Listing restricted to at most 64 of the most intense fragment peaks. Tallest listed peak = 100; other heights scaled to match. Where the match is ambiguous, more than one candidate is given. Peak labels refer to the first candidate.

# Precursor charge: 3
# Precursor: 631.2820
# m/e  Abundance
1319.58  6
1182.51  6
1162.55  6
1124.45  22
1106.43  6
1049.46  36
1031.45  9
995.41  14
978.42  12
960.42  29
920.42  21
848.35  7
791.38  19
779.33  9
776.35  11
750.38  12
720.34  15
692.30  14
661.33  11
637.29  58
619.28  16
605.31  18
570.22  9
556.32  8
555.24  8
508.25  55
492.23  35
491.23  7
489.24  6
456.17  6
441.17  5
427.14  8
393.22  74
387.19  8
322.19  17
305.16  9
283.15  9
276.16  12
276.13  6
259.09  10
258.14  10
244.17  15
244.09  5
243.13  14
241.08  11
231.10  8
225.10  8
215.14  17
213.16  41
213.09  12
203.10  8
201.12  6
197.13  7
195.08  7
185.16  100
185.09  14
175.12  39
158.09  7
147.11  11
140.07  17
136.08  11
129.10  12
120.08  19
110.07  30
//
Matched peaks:
175.12: y1+
322.19: y2+
393.22: y3+
508.25: y4+
637.29: y5+
750.38: y6+
1319.58: y11+
231.10: b2+
158.09: y1-NH3+
305.16: y2-NH3+
491.23: y4-NH3+
619.28: y5-H2O+
213.09: b2-H2O+
456.17: b4-H2O+
555.24: b5-H2O+
692.30: b6-H2O+
779.33: b7-H2O+
995.41: b9-H2O+
1124.45: b10-H2O+
203.10: a2+
215.14: int. EI-CO
225.10: int. HS
241.08: int. EE-H2O
243.13: int. EI
244.09: int. EN
259.09: int. EE
441.17: int. HSSE
110.07: H immonium
120.08: F immonium
Peptide matches:
#1 ETENVHSSEEIEN(deam)AFR: 99%
Mass error: +0.5 ppm
Bond coverage: 8 of 15
Precursor neutral mass: 1890.824 Da

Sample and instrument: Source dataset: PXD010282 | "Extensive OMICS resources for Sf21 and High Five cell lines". The study covers Spodoptera frugiperda and Trichoplusia ni. Recorded for this sample: strain: Sf21; material: cells; extract: tryptic peptides, high pH reversed-phase prefractionated; method: MaxQuant Andromeda peak list, HCD FTMS. Proteins were subjected to digestion with trypsin. Where isotope peaks gave a fragment's charge, it was converted to its singly charged m/z.